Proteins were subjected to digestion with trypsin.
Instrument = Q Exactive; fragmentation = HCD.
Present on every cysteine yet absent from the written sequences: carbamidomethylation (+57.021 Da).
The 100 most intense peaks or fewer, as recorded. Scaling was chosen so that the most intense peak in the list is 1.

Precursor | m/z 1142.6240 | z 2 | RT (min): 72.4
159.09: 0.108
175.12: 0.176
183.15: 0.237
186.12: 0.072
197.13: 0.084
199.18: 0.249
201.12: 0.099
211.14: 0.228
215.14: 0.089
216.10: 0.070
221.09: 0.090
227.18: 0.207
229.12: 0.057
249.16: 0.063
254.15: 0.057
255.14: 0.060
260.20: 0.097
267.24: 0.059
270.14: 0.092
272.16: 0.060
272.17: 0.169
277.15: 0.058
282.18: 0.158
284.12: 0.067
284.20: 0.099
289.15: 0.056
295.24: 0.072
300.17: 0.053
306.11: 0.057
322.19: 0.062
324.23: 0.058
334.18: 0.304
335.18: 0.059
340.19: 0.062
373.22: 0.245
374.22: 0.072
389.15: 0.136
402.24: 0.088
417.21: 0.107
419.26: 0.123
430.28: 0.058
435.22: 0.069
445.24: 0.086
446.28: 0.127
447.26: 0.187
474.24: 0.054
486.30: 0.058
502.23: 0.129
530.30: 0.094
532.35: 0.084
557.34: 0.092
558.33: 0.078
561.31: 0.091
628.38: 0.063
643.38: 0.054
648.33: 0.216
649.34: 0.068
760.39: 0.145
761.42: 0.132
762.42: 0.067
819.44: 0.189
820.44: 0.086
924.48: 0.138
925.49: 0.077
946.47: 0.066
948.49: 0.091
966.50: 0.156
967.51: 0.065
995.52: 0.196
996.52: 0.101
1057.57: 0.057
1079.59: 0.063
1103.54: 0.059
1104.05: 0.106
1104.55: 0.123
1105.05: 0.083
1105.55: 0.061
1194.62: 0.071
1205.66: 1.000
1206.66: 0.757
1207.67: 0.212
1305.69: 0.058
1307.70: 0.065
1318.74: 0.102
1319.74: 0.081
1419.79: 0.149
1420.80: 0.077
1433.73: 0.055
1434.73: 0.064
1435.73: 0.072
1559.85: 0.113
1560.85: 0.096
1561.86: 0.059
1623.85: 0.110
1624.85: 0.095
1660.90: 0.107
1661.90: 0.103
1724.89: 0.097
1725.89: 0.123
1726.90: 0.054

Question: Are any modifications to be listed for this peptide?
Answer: Yes, modified as follows: oxidation on M8.

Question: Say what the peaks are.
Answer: [(159.09, "imm W"), (199.18, "a_2+"), (227.18, "b_2+"), (254.15, "int(GLT-H2O)"), (260.20, "y_2+"), (272.16, "int(GLT)"), (282.18, "int(PIA)"), (306.11, "int(TGM[+15.9949])"), (324.23, "int(IPI)"), (334.18, "int(LYG)"), (335.18, "int(LYG) isotope"), (389.15, "int(SDW)"), (419.26, "a_4+"), (435.22, "int(YGLT)"), (445.24, "int(PIAY)"), (446.28, "y_3+"), (447.26, "b_4+"), (502.23, "int(LSDW)"), (558.33, "int(PIAYL)"), (561.31, "y_4+"), (643.38, "b_6-H2O+"), (648.33, "y_5+"), (649.34, "y_5+ isotope"), (761.42, "y_6+"), (762.42, "y_6+ isotope"), (924.48, "y_7+"), (925.49, "y_7+ isotope"), (948.49, "b_9-H2O+"), (966.50, "b_9+"), (967.51, "b_9+ isotope"), (995.52, "y_8+"), (996.52, "y_8+ isotope"), (1079.59, "b_10+"), (1205.66, "y_10+"), (1206.66, "y_10+ isotope"), (1207.67, "y_10+ 2nd isotope"), (1318.74, "y_11+"), (1319.74, "y_11+ isotope"), (1419.79, "y_12+"), (1420.80, "y_12+ isotope"), (1559.85, "y_14-CH4SO+"), (1560.85, "y_14-CH4SO+ isotope"), (1561.86, "y_14-CH4SO+ 2nd isotope"), (1623.85, "y_14+"), (1624.85, "y_14+ isotope"), (1660.90, "y_15-CH4SO+"), (1661.90, "y_15-CH4SO+ isotope"), (1724.89, "y_15+"), (1725.89, "y_15+ isotope"), (1726.90, "y_15+ 2nd isotope")]

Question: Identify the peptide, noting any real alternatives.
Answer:
1. LLYGLTGM[+15.9949]TIPIAYLSDWLK, 99%

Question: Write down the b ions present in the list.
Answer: b2, b4, b9 and b10.

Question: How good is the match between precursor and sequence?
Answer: Error +4.8 ppm vs. calculated m/z 1142.6185.

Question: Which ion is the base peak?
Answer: The ion observed at m/z 1205.66 is y_10+. It represents the last 10 residues (PIAYLSDWLK), charge 1+.

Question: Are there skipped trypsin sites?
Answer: None.